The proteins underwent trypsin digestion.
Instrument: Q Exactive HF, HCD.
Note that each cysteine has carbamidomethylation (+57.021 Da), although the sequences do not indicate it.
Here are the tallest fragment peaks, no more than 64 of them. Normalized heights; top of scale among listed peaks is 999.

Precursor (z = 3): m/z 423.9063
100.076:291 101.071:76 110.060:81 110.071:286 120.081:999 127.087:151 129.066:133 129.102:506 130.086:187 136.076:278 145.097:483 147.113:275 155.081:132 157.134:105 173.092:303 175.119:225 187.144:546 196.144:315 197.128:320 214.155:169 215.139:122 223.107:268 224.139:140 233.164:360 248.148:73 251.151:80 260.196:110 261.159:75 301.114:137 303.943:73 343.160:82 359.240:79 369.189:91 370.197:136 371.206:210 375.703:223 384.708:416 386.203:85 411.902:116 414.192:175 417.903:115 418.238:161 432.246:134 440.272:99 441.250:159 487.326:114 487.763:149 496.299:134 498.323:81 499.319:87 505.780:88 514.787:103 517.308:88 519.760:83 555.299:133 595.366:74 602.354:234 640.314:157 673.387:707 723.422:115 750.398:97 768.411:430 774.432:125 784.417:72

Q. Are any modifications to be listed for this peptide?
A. None to report.

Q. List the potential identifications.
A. QIFLGGVDRHK (very high, 99%)

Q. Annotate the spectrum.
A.
* 120.08 = immonium F
* 129.10 = y1-H2O
* 768.41 = y7
* 384.71 = y7++
* 110.07 = immonium H
* 147.11 = y1
* 375.70 = y7-H2O++
* 371.21 = b3-H2O
* 130.09 = y1-NH3
* 214.16 = a2
* 418.24 = precursor-H2O+++ 13C
* 441.25 = y8++
* 224.14 = b2-H2O
* 432.25 = y8-H2O++
* 555.30 = y4
* 417.90 = precursor-H2O+++
* 514.79 = y9++
* 440.27 = y3
* 750.40 = y7-H2O
* 505.78 = y9-H2O++
* 101.07 = a1
Apparently also in the isolation window: TLEGM(+15.99)GAVHALR [z=3] - y1 175.12, b2 215.14, y3 359.24, y4 496.30, y5 595.37, y7 723.42